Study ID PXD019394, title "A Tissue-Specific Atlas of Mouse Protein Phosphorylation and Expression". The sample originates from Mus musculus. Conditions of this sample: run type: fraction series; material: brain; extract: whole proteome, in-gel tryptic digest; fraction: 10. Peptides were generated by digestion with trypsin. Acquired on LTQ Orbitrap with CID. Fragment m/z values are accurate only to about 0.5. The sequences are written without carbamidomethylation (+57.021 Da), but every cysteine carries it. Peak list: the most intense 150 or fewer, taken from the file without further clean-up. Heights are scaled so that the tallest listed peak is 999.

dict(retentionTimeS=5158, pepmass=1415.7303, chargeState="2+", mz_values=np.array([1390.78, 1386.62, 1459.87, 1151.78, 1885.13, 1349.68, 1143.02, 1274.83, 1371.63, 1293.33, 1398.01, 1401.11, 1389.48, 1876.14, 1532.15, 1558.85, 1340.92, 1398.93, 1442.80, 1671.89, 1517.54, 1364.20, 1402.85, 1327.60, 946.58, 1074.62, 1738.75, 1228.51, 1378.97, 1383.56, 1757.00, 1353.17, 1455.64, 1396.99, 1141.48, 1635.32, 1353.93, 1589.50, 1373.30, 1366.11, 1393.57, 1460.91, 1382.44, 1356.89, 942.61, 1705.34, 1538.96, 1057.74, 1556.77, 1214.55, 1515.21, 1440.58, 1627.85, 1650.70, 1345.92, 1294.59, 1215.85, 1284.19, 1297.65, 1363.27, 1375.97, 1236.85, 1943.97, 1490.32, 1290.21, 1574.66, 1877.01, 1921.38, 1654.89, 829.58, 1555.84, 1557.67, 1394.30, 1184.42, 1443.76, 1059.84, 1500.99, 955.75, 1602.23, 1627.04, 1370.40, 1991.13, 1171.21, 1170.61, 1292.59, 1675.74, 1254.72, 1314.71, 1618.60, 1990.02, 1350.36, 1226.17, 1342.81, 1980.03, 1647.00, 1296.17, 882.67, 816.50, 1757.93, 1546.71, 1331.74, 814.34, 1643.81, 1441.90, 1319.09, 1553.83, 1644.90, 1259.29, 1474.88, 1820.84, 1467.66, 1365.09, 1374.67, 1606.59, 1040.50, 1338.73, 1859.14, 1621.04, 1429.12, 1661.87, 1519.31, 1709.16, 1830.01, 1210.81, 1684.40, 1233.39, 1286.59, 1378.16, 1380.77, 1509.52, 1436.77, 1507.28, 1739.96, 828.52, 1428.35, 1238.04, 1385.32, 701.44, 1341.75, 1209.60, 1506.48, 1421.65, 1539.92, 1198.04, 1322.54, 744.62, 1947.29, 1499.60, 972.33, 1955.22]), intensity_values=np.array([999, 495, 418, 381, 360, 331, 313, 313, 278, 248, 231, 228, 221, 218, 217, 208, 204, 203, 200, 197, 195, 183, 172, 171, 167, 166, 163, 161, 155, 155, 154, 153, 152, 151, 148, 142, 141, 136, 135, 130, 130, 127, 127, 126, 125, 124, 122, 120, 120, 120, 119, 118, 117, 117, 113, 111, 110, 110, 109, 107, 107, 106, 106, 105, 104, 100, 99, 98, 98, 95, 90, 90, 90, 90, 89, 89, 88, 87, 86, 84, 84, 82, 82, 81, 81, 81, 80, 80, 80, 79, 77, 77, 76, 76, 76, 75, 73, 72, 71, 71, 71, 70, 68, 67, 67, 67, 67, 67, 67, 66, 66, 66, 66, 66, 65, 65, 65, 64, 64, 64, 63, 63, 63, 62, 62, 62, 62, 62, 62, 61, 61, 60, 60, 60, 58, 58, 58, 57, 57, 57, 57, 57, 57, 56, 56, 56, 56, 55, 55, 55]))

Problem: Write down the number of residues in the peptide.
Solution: Peptide length = 27 residues.

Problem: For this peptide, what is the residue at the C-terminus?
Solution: It is asparagine (N).

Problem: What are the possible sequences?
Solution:
#1 ELASQPDVDGFLVGGASLKPEFVDIIN (confidence 0.99)

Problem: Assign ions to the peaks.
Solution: 946.58 (y8); 1074.62 (y9); 1151.78 (y22^2); 1215.85 (y23^2); 1254.72 (b12-H2O); 1259.29 (y24^2); 1274.83 (y11); 1345.92 (y12); 1349.68 (b26^2); 1402.85 (y13); 1441.90 (y14-H2O); 1442.80 (y14-NH3); 1443.76 (y14-NH3 M+1); 1459.87 (y14); 1460.91 (y14 M+1); 1556.77 (b16); 1557.67 (b16 M+1); 1558.85 (y15); 1643.81 (b17); 1644.90 (b17 M+1); 1671.89 (y16); 1757.00 (b18); 1757.93 (b18 M+1); 1859.14 (y18-NH3); 1876.14 (y18); 1877.01 (y18 M+1); 1885.13 (b19); 1991.13 (y19)

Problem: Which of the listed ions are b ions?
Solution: b16, b17, b18, b19 and b26.

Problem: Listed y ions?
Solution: y8, y9, y11, y12, y13, y14, y15, y16, y18, y19, y22, y23 and y24.

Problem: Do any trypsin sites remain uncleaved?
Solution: Missed cleavages: none.

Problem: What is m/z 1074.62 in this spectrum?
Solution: Ion: y9. m/z: 1074.62. Corresponds to the last 9 residues (KPEFVDIIN), charge 1+.